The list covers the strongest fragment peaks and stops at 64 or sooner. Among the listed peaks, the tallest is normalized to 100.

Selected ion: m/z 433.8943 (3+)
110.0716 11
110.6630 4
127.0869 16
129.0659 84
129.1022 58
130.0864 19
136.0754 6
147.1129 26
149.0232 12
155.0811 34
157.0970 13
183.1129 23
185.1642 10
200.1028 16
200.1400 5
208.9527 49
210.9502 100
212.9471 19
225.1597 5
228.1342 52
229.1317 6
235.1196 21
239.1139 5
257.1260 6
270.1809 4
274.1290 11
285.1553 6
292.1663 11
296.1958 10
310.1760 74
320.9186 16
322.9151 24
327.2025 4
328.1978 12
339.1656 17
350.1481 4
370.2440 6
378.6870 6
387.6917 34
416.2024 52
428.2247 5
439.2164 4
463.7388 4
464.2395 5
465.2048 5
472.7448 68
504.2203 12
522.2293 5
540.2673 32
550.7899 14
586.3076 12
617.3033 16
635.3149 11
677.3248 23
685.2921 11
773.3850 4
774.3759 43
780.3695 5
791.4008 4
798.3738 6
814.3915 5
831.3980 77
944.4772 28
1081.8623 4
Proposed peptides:
#1 GAAGVLGPHTEYK - 0.99
Molecular formula: C58H90N16O18
Calculated mass: 1298.6619 Da
Mass error: -0.6 ppm
Matched intensity: 68%
Bond coverage: 11 of 12
Source protein: Thiamine-triphosphatase (THTPA, Q9BU02)
Residues: 68-80
Protein's organism: Homo sapiens
Annotated peaks:
110.0716 11 imm. H
110.6630 4 ?
127.0869 16 int. GP-CO
129.0659 84 b2+
129.1022 58 y1-H2O+
130.0864 19 y1-NH3+
136.0754 6 imm. Y
147.1129 26 y1+
149.0232 12 ?
155.0811 34 int. GP
157.0970 13 int. GV
183.1129 23 ?
185.1642 10 ?
200.1028 16 b3+
200.1400 5 ?
208.9527 49 ?
210.9502 100 ?
212.9471 19 ?
225.1597 5 ?
228.1342 52 int. AGV
229.1317 6 ?
235.1196 21 int. PH
239.1139 5 b4-H2O+
257.1260 6 b4+
270.1809 4 int. GVL
274.1290 11 ?
285.1553 6 ?
292.1663 11 y2-H2O+
296.1958 10 ?
310.1760 74 y2+
320.9186 16 ?
322.9151 24 ?
327.2025 4 int. GVLG
328.1978 12 ?
339.1656 17 y5++
350.1481 4 ?
370.2440 6 ?
378.6870 6 y6-H2O++
387.6917 34 y6++
416.2024 52 y7++
428.2247 5 ?
439.2164 4 y3+
463.7388 4 y8-H2O++
464.2395 5 ?
465.2048 5 int. PHTE
472.7448 68 y8++
504.2203 12 ?
522.2293 5 ?
540.2673 32 y4+
550.7899 14 y10++
586.3076 12 y11++
617.3033 16 ?
635.3149 11 ?
677.3248 23 y5+
685.2921 11 ?
773.3850 4 ?
774.3759 43 y6+
780.3695 5 ?
791.4008 4 ?
798.3738 6 ?
814.3915 5 ?
831.3980 77 y7+
944.4772 28 y8+
1081.8623 4 ?

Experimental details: The sample was obtained from Homo sapiens. The method of fragmentation was HCD.